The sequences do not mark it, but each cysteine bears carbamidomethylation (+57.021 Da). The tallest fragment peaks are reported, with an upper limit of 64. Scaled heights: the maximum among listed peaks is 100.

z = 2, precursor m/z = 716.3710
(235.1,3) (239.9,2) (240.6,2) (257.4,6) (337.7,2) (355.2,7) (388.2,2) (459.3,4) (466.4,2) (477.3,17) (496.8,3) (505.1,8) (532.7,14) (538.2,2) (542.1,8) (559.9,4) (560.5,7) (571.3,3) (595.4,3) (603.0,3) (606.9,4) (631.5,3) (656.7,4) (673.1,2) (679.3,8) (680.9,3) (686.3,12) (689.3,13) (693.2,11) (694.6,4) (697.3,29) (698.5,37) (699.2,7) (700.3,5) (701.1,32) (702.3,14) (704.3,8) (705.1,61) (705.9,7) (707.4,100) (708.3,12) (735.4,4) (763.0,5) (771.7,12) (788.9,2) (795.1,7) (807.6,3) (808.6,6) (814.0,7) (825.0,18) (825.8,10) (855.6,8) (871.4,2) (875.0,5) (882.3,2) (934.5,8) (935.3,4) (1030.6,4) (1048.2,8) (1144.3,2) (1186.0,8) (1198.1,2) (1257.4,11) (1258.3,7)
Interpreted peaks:
459.3,y4
560.5,y5
697.3,y6
477.3,y8++
542.1,y9++
680.9,y11++
235.1,b2
735.4,b6
1030.6,b9
1144.3,b10
1257.4,b11
679.3,y6-H2O
532.7,y9-H2O++
707.4,precursor-H2O++
1258.3,b11 M+1
Proposed sequence: AYDEKKHTGNIR
Probability correct: 99%
Mods: none | Chemical formula: C61H98N20O20 | Mass error: +0.6 ppm | Matched intensity: 36% | Bond coverage: 10 of 11 | Protein match: 23S rRNA m(5)U-1939 methyltransferase (C8U37_10689, A0A2T5IMB5) | Taxon: Trichococcus patagoniensis

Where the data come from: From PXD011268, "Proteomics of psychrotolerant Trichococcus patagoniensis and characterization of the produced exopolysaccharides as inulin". organism=Trichococcus patagoniensis. The peptides result from digestion with trypsin. Recorded with CID fragmentation (instrument: LTQ Orbitrap). MS2 resolution: low (0.5 m/z tolerance).